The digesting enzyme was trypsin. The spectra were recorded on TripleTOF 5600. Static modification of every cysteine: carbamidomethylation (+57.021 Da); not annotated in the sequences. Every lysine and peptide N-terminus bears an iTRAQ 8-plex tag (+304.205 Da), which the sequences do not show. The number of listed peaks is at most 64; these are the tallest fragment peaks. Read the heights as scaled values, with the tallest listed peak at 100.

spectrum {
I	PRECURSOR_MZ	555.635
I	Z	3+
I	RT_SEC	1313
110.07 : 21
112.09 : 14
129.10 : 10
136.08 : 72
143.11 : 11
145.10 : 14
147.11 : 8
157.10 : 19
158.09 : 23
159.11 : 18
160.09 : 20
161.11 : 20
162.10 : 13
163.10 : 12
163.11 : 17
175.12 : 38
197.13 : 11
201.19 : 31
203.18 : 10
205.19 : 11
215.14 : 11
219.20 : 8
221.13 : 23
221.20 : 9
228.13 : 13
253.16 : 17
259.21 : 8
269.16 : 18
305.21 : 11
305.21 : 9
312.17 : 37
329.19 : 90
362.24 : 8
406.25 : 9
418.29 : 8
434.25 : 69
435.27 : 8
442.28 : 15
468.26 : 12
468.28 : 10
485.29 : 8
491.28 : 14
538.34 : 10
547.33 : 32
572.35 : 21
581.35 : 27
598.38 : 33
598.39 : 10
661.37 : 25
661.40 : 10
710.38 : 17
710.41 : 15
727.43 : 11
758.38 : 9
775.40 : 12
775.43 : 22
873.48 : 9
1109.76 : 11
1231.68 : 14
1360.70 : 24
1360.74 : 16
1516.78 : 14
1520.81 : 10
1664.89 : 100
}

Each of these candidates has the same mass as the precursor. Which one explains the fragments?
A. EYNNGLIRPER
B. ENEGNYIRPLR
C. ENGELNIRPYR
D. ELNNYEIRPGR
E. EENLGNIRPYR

Best fit: D
Count the b and y ions that match: 3 for A, 3 for B, 3 for C, 10 for D and 3 for E.

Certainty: 99%
Fragment annotation: 175.12 -> y(1)+, 329.19 -> y(3)+, 485.29 -> y(4)+, 598.38 -> y(5)+, 727.43 -> y(6)+, 1231.68 -> y(10)+, 434.25 -> b(1)+, 547.33 -> b(2)+, 661.37 -> b(3)+, 775.43 -> b(4)+, 312.17 -> y(3)-NH3+, 468.26 -> y(4)-NH3+, 581.35 -> y(5)-NH3+, 710.38 -> y(6)-NH3+, 406.25 -> a(1)+, 1664.89 -> precursor+, 228.13 -> internal LN, 112.09 -> imm(R-NH3), 136.08 -> imm(Y), 305.21 -> intact tag